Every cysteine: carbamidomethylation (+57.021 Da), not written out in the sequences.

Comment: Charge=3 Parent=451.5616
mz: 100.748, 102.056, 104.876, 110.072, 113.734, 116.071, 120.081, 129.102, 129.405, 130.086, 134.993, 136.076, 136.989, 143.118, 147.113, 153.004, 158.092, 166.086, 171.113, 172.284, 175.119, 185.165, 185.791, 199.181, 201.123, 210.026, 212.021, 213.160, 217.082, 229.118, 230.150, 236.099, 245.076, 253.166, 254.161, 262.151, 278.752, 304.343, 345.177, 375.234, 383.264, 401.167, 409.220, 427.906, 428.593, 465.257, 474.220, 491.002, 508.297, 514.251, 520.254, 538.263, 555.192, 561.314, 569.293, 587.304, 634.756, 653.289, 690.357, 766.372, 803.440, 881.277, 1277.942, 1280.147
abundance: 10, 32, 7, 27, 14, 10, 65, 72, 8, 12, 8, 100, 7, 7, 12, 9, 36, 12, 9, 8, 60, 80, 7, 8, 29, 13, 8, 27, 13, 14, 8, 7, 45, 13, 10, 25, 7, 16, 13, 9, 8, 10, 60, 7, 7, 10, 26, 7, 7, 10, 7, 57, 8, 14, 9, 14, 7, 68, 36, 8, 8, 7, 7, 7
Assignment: TKDEILDEFSR
Posterior probability: 99%
PTMs: none; Theoretical neutral mass: 1351.6620 Da; Matched intensity: 38%; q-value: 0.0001
Fragment ions:
y1 +R: 175.119
y2 +S: 262.151
y3 +F: 409.220
y4 +E: 538.263
y5 +D: 653.289
y6 +L: 766.372
b2 +TK: 230.150
b3 +D: 345.177
b4 +E: 474.220
b5 +I: 587.304
y1-NH3: 158.092
y4-H2O: 520.254
b5-H2O: 569.293
imm E: 102.056
imm F: 120.081

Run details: Digest: trypsin. Mass spectrometer: Q Exactive.